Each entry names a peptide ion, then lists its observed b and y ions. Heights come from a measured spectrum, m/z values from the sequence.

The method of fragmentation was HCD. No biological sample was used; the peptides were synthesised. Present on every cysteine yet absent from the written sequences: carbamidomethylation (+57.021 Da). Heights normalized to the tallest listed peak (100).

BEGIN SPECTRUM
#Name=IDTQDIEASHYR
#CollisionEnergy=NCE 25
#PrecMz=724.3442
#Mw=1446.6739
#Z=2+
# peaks
175.119	9 = y1
229.118	18 = b2
330.166	8 = b3
338.182	14 = y2
438.222	2 = y7 2+
458.225	7 = b4
475.241	15 = y3
495.736	2 = y8 2+
559.765	16 = y9 2+
562.273	27 = y4
573.251	26 = b5
610.289	100 = y10 2+
633.310	32 = y5
667.802	35 = y11 2+
686.336	8 = b6
762.353	66 = y6
815.378	5 = b7
875.437	38 = y7
886.415	4 = b8
973.447	4 = b9
990.464	52 = y8
1110.506	5 = b10
1118.522	14 = y9
1219.570	9 = y10
1273.570	5 = b11
1334.597	7 = y11
END SPECTRUM

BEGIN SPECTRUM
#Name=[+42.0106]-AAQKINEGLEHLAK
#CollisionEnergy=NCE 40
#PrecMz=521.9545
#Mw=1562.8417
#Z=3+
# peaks
147.113	100 = y1
185.092	49 = b2
218.150	68 = y2
234.650	6 = y4 2+
313.151	25 = b3
331.234	48 = y3
355.713	6 = y6 2+
468.293	59 = y4
554.330	30 = b5
562.309	8 = y10 2+
597.336	46 = y5
617.315	13 = b11 2+
626.356	20 = y11 2+
668.373	15 = b6
673.857	9 = b12 2+
710.420	15 = y6
767.441	53 = y7
896.484	21 = y8
1010.527	37 = y9
1123.611	22 = y10
1251.706	7 = y11
END SPECTRUM

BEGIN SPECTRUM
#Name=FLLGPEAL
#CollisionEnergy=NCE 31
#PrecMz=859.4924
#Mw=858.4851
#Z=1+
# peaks
132.102	6 = y1
203.139	5 = y2
261.160	38 = b2
332.182	6 = y3
429.234	100 = y4
431.265	10 = b4
486.256	51 = y5
599.340	30 = y6
657.361	5 = b6
728.398	6 = b7
END SPECTRUM

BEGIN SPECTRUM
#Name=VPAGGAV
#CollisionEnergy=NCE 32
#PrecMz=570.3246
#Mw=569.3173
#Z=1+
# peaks
118.086	3 = y1
189.123	4 = y2
197.128	32 = b2
268.166	22 = b3
303.166	7 = y4
325.187	15 = b4
374.203	6 = y5
382.208	16 = b5
453.246	38 = b6
471.256	100 = y6
END SPECTRUM

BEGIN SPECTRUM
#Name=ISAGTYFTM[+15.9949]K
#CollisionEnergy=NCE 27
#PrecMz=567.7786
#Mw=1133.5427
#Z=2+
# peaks
147.113	4 = y1
201.123	62 = b2
272.160	2 = b3
294.148	7 = y2
329.182	4 = b4
395.196	16 = y3
403.691	4 = y6 2+
430.230	2 = b5
432.202	3 = y7 2+
467.721	7 = y8 2+
511.237	10 = y9 2+
542.264	17 = y4
705.328	29 = y5
806.375	20 = y6
863.397	60 = y7
934.434	100 = y8
1021.466	100 = y9
END SPECTRUM

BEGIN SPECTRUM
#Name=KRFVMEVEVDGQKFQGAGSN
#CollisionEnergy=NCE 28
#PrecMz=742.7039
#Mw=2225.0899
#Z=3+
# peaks
133.061	100 = y1
220.093	33 = y2
277.114	20 = y3
285.203	3 = b2
348.151	5 = y4
396.215	10 = b6 2+
405.173	13 = y5
445.749	22 = b7 2+
510.271	42 = b8 2+
531.340	5 = b4
533.231	5 = y6
554.755	2 = y11 2+
559.805	15 = b9 2+
617.318	21 = b10 2+
645.829	5 = b11 2+
662.381	8 = b5
680.300	7 = y7
709.858	9 = b12 2+
773.906	7 = b13 2+
791.423	28 = b6
808.395	12 = y8
847.440	14 = b14 2+
890.492	35 = b7
911.469	25 = b15 2+
936.453	5 = y9
993.475	13 = y10
1004.009	12 = b18 2+
1019.534	31 = b8
1047.526	15 = b19 2+
1108.502	16 = y11
1118.603	8 = b9
1207.570	4 = y12
1233.630	10 = b10
1418.710	3 = b12
END SPECTRUM

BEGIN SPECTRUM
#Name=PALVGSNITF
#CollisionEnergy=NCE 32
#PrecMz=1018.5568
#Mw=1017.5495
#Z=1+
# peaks
169.097	42 = b2
267.134	7 = y2
282.181	100 = b3
381.250	36 = b4
438.271	10 = b5
525.303	15 = b6
638.314	3 = y6
639.346	45 = b7
737.383	7 = y7
752.430	38 = b8
850.467	3 = y8
853.478	8 = b9
END SPECTRUM

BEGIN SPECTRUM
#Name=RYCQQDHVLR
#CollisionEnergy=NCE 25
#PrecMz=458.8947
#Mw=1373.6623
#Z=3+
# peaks
175.119	24 = y1
240.605	5 = b3 2+
262.669	100 = y4 2+
288.203	45 = y2
304.634	22 = b4 2+
320.182	21 = y5 2+
368.663	6 = b5 2+
384.212	5 = y6 2+
387.271	81 = y3
426.177	5 = b6 2+
480.202	39 = b3
494.706	85 = b7 2+
524.330	86 = y4
528.256	5 = y8 2+
544.241	32 = b8 2+
600.783	18 = b9 2+
608.261	49 = b4
609.788	26 = y9 2+
639.357	71 = y5
736.320	16 = b5
767.416	14 = y6
851.346	66 = b6
END SPECTRUM

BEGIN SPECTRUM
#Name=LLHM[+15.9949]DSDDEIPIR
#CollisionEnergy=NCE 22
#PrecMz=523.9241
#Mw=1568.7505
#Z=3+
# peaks
175.119	2 = y1
193.132	17 = y3 2+
249.674	5 = y4 2+
288.203	1 = y2
357.168	2 = b6 2+
371.708	2 = y6 2+
385.256	100 = y3
414.681	7 = b7 2+
472.195	13 = b8 2+
498.340	14 = y4
536.716	31 = b9 2+
593.258	8 = b10 2+
627.382	5 = y5
713.329	1 = b6
742.409	3 = y6
828.356	3 = b7
857.436	1 = y7
943.383	3 = b8
1072.425	26 = b9
1185.509	3 = b10
END SPECTRUM

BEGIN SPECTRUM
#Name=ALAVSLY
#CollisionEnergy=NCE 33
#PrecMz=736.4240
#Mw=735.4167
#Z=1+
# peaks
182.081	6 = y1
185.128	32 = b2
256.166	100 = b3
295.165	3 = y2
355.234	50 = b4
382.197	3 = y3
442.266	11 = b5
555.350	3 = b6
END SPECTRUM

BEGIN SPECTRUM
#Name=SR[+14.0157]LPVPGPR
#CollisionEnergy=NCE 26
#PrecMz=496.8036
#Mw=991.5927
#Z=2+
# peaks
175.119	14 = y1
258.156	18 = b2
311.687	5 = y6 2+
332.711	3 = b6 2+
368.229	14 = y7 2+
371.240	14 = b3
426.246	33 = y4
567.361	100 = b5
622.367	94 = y6
721.436	26 = b7
735.451	78 = y7
818.488	13 = b8
END SPECTRUM

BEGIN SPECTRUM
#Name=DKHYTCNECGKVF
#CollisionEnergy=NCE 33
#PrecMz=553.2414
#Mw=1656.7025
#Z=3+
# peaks
166.086	100 = y1
244.129	15 = b2
265.155	27 = y2
305.655	8 = y5 2+
323.153	6 = b5 2+
370.176	1 = y6 2+
381.188	14 = b3
393.250	8 = y3
403.169	15 = b6 2+
450.271	29 = y4
460.190	16 = b7 2+
524.711	22 = b8 2+
544.251	22 = b4
557.736	1 = y9 2+
604.727	7 = b9 2+
610.302	40 = y5
633.237	10 = b10 2+
645.299	12 = b5
697.285	30 = b11 2+
707.798	2 = y11 2+
739.344	10 = y6
746.819	12 = b12 2+
805.330	12 = b6
853.387	6 = y7
919.373	6 = b7
1013.418	2 = y8
1048.415	5 = b8
1114.466	1 = y9
1208.446	2 = b9
1265.467	3 = b10
END SPECTRUM

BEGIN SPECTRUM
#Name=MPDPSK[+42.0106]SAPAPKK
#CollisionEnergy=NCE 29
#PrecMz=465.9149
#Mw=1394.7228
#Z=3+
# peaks
147.113	31 = y1
229.101	1 = b2
270.679	34 = y5 2+
275.208	13 = y2
306.197	2 = y6 2+
344.127	8 = b3
349.663	5 = b6 2+
372.261	62 = y3
393.179	8 = b7 2+
443.298	12 = y4
478.282	2 = y9 2+
526.809	58 = y10 2+
528.212	7 = b5
540.350	100 = y5
584.322	12 = y11 2+
611.388	11 = y6
632.848	39 = y12 2+
785.350	16 = b7
856.387	3 = b8
955.557	2 = y9
1052.610	8 = y10
END SPECTRUM